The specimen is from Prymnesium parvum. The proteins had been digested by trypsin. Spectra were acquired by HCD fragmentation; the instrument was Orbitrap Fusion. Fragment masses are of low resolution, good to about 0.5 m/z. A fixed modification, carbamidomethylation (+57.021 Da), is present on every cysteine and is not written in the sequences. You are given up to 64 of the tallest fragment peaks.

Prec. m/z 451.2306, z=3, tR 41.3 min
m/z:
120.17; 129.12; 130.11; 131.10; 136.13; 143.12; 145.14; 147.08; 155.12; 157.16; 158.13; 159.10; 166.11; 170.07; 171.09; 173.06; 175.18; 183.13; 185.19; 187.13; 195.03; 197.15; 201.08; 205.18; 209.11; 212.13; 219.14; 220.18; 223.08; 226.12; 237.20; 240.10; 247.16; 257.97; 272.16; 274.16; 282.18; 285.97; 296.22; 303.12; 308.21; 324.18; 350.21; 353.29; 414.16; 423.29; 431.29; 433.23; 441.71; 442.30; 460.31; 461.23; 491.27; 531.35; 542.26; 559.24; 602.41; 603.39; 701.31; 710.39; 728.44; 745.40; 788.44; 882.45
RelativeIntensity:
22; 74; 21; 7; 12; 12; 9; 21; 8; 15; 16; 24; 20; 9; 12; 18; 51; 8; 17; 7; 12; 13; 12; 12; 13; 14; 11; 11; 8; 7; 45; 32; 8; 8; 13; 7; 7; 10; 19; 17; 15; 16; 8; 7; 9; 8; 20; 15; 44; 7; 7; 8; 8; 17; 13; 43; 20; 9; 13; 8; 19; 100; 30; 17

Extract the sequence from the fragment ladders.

Taking the precursor at m/z 451.2306 with its charge of 3+, we get a neutral mass of 1350.670 Da.

y ions: C-terminus first, starting mass water plus a proton (19.018):
y1 175.18: +156.16 = R
y2 303.12: +127.94 = K/Q
y3 431.29: +128.17 = K/Q
y4 559.24: +127.95 = K/Q
y5 745.40: +186.16 = W
y6 882.45: +137.05 = H
From the end of the y ladder to the whole peptide (MH+): 469.23 = an unassigned stretch

Sequence with mass gaps: {469.23}HW(K/Q)(K/Q)(K/Q)R.

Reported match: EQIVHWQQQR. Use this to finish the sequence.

469.23 Da is EQIV, whose residues add up to 469.254.
Calculated mass 1350.679 Da; observed 1350.670 Da.

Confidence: 99%
Annotation:
- 157.16: y1-18
- 158.13: y1-17
- 159.10: immonium W
- 175.18: y1
- 240.10: b2-18
- 303.12: y2
- 353.29: b3-18
- 431.29: y3
- 441.71: y6^2
- 461.23: b7^2
- 491.27: y7^2
- 542.26: y4-17
- 559.24: y4
- 745.40: y5
- 882.45: y6